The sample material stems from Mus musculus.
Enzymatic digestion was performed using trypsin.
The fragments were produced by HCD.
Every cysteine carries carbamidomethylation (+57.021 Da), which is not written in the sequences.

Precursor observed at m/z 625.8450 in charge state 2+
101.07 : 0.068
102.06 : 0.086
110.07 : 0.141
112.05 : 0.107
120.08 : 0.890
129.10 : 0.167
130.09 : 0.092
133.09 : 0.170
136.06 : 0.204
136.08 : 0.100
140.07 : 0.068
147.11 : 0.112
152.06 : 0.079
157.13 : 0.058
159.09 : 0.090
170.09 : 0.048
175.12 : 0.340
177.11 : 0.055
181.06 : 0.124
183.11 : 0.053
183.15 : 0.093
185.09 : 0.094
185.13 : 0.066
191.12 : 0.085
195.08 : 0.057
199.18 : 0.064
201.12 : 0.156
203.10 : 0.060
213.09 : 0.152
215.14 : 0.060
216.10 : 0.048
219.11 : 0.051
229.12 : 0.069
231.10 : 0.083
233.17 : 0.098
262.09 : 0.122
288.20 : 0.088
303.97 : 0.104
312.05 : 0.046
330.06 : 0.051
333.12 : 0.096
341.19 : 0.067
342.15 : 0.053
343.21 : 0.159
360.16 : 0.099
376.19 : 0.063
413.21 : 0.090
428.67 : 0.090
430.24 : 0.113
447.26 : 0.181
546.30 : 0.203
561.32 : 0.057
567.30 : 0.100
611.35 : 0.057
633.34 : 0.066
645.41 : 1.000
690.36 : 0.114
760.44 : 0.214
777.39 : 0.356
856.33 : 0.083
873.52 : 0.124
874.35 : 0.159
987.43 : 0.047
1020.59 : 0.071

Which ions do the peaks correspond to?
175.12 y1 +R | 288.20 y2 +L | 645.41 y5 +PFI | 760.44 y6 +D | 873.52 y7 +L | 1020.59 y8 +F | 231.10 b2 +ET | 213.09 b2-H2O | 360.16 b3-H2O | 102.06 a1 | 203.10 a2 | 376.19 int(FLD) | 120.08 Imm-F

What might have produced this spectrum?
ETFLDPFILR - 99%

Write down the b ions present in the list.
b2.